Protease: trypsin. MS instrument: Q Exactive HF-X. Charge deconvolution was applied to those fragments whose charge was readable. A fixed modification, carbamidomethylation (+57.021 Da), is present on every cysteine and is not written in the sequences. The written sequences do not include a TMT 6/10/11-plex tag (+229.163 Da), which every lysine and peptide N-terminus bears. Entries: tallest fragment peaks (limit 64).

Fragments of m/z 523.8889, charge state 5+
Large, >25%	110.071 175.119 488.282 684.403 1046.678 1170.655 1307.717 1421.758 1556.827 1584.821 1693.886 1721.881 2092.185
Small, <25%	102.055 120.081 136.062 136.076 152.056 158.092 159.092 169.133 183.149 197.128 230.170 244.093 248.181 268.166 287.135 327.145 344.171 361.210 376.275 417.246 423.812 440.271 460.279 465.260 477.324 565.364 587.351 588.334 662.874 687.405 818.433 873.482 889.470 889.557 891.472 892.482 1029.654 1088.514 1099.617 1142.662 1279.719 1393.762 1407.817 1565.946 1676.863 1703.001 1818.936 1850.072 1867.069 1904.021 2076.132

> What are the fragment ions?
175.12 -> y1+ +R, 417.25 -> y3+ +LE, 488.28 -> y4+ +A, 587.35 -> y5+ +V, 684.40 -> y6+ +P, 440.27 -> b3++ +EYK, 1099.62 -> b5+ +YG, 1170.66 -> b6+ +A, 1307.72 -> b7+ +H, 1421.76 -> b8+ +N, 1584.82 -> b9+ +Y, 1721.88 -> b10+ +H, 1818.94 -> b11+ +P, 158.09 -> y1-NH3+, 287.14 -> y2-NH3+, 2076.13 -> y16-H2O+, 1142.66 -> a6+, 1279.72 -> a7+, 1393.76 -> a8+, 1556.83 -> a9+, 1693.89 -> a10+, 169.13 -> internal-PV-CO, 197.13 -> internal-PV, 268.17 -> internal-PVA, 102.06 -> Imm-E, 110.07 -> Imm-H, 136.08 -> Imm-Y, 230.17 -> tag ion

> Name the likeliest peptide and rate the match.
EYKYGAHNYHPLPVALER, probability 99%

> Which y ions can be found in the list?
y1, y3, y4, y5 and y6.

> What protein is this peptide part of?
Ornithine aminotransferase, mitochondrial (OAT, P04181), residues 47 to 64.

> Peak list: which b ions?
b3, b5, b6, b7, b8, b9, b10 and b11.

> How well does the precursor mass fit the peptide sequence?
The deviation from the calculated m/z of 523.8885 is +0.7 ppm.